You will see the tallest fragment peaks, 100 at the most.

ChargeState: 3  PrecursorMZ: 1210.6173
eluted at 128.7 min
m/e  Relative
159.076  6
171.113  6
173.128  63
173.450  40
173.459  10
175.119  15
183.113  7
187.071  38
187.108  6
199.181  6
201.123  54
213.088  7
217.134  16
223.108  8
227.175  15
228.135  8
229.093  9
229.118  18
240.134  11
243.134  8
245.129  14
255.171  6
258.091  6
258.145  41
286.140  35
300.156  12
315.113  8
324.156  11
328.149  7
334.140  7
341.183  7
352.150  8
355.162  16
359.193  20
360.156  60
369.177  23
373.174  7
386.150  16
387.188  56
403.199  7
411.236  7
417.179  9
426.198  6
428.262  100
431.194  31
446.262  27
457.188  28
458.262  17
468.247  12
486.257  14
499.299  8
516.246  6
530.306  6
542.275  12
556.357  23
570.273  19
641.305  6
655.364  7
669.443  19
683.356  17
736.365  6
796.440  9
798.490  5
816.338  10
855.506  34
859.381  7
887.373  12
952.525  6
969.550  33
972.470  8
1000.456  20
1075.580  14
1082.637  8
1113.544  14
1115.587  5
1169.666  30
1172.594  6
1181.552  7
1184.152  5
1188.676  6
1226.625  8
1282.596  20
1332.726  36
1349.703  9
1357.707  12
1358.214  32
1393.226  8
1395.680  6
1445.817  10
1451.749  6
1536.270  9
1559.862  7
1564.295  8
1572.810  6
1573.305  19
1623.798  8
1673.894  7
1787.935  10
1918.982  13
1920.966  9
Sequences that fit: {"SIGEVPFDAPC(+57.02)GAALLLMNNNIYSINGEIKPGVR": "99%"}
Calculated mass: 3628.8382 Da; Error: -2.2 ppm; Matched intensity: 72%; Protein match: Cyclically-permuted mutarotase family protein (HMPREF0397_0509, D5RBC4); Position in protein: 337-370; Species: Fusobacterium nucleatum; Precursor neutral mass: 3628.830 Da; Order not shown by the fragments: S1-I2, P6-D8, P10-L17, P31-V33
What each peak is:
int. GE-CO 159.076
int. IG 171.113
a2 173.128
y1 175.119
b2-H2O 183.113
int. GE 187.071
int. LL-CO 199.181
b2 201.123
int. PF-CO 217.134
int. LL 227.175
int. NI 228.135
int. NN 229.093
int. EV 229.118
b3-H2O 240.134
int. EI 243.134
int. PF 245.129
int. PC(+57.02) 258.091
b3 258.145
int. GEV 286.140
int. IGE 300.156
int. PC(+57.02)G 315.113
int. FDA 334.140
a4 359.193
int. PFD 360.156
b4-H2O 369.177
int. APC(+57.02)G 386.150
b4 387.188
y4-NH3 411.236
y4 428.262
int. PFDA 431.194
int. PC(+57.02)GAA 457.188
a5 458.262
b5-H2O 468.247
b5 486.257
y5 556.357
int. PC(+57.02)GAAL 570.273
y6 669.443
y7 798.490
y8 855.506
y9-NH3 952.525
y9 969.550
y10 1082.637
y11 1169.666
y12 1332.726
y25++ 1357.707
y25++ M+1 1358.214
y26++ 1393.226
y13 1445.817
y14 1559.862
y29-NH3++ 1564.295
y29++ 1572.810
y29++ M+1 1573.305
y15 1673.894
y16 1787.935
y17 1918.982

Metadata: The biological source of the sample is Fusobacterium nucleatum subsp. nucleatum ATCC 23726. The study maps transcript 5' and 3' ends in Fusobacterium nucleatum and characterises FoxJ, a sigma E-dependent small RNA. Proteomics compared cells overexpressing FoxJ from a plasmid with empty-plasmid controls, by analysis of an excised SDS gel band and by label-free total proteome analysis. The sample: strain: ATCC 23726; material: cells; genome: NZ_CP028109.1. The digest was prepared with trypsin. Instrument: Orbitrap Fusion; fragmentation: HCD.